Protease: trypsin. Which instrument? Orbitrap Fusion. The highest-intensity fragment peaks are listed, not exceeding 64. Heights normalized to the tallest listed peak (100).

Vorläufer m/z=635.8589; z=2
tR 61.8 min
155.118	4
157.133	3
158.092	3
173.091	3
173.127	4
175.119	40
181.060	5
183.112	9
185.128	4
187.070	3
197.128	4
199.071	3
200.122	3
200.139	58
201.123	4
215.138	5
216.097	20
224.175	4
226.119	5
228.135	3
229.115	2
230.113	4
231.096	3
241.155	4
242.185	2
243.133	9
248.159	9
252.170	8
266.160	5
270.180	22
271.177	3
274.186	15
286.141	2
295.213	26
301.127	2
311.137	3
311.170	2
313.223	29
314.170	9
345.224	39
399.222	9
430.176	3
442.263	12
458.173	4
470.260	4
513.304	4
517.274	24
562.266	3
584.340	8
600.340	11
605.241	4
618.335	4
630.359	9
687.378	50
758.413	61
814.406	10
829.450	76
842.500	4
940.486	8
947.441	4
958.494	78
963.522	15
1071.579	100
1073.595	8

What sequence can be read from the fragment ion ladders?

The precursor at m/z 635.8589, charge 2+, has a neutral mass of 1269.703 Da.

Stepping through the y ions from the C-terminus, beginning from water plus a proton (19.018):
y1 175.119: +156.101 = R
y2 274.186: +99.067 = V
y3 345.224: +71.038 = A
y5 517.274: +172.050 = a gap consistent with D + G
y6 630.359: +113.085 = L/I
y7 687.378: +57.019 = G
y8 758.413: +71.035 = A
y9 829.450: +71.037 = A
y10 958.494: +129.044 = E
y11 1071.579: +113.085 = L/I
Difference between MH+ and the last y ion: 199.13 = a gap consistent with A + K

From a start of one proton (1.007), the b ions read from the N-terminal end:
b2 200.139: +199.132 = a gap consistent with A + K
b3 313.223: +113.084 = L/I
b4 442.263: +129.040 = E
b5 513.304: +71.041 = A
b6 584.340: +71.036 = A

Sequence with mass gaps: [199.132 Da]LEAAGL[172.050 Da]AVR. Any L could be I.

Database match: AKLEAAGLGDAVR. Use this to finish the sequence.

- AK: calculated 199.132, observed 199.132
- GD: calculated 172.048, observed 172.050
Total: 1269.704 Da calculated, 1269.703 Da from the precursor.

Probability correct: 99%
Explained peaks:
158.092 y1-NH3
175.119 y1
183.112 b2-NH3
187.070 internal-DA
200.139 b2
215.138 internal-LE-CO
228.135 internal-GLG
242.185 internal-KL
243.133 internal-LE
274.186 y2
286.141 internal-LGD
295.213 b3-H2O
313.223 b3
314.170 internal-LEA
345.224 y3
442.263 b4
513.304 b5
517.274 y5
584.340 b6
600.340 y12++
630.359 y6
687.378 y7
758.413 y8
829.450 y9
940.486 y10-H2O
958.494 y10
1071.579 y11